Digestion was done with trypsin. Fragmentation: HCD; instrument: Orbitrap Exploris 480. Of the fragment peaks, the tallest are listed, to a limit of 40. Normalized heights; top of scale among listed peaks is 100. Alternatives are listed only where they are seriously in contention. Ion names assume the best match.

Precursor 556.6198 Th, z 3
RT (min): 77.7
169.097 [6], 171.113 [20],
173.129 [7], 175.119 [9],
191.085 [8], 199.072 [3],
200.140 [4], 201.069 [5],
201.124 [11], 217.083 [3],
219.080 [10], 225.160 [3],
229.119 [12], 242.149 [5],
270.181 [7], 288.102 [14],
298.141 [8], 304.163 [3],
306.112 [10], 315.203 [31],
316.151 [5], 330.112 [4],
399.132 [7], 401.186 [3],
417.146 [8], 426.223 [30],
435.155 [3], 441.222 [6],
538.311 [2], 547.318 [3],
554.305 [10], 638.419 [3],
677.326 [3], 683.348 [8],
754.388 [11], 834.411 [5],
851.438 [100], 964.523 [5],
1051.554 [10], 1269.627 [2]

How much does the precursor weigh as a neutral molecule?
Computed: 1666.838 Da. Method: (m/z − 1.00728) × 3.

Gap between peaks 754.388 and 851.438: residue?
Observed 97.050, residue mass 97.053, matched to proline (P).

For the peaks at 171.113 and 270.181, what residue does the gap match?
The gap equals 99.068 and corresponds to valine (V), which has a residue mass of 99.068.

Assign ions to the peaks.
* 175.12 = y1 +R
* 304.16 = y2 +E
* 441.22 = y3 +H
* 554.31 = y4 +I
* 683.35 = y5 +E
* 754.39 = y6 +A
* 851.44 = y7 +P
* 426.22 = y7 2+
* 964.52 = y8 +I
* 1051.55 = y9 +S
* 1269.63 = y11 +SM
* 171.11 = b2 +GI
* 270.18 = b3 +V
* 834.41 = y7-NH3
* 169.10 = int PA
* 173.13 = int SI-CO
* 191.09 = int SM-CO
* 199.07 = int ES-H2O
* 201.07 = int SM-H2O
* 201.12 = int SI
* 217.08 = int ES
* 219.08 = int SM
* 229.12 = int VE
* 288.10 = int SMS-H2O
* 298.14 = int PAE
* 306.11 = int SMS
* 316.15 = int VES
* 435.16 = int ESMS
* 677.33 = int PAEIHE

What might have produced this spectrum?
* GIVESMSIPAEIHER (99%)

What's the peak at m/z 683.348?
The ion y5 gives the peak at m/z 683.348; it corresponds to the last 5 residues (EIHER), charge 1+.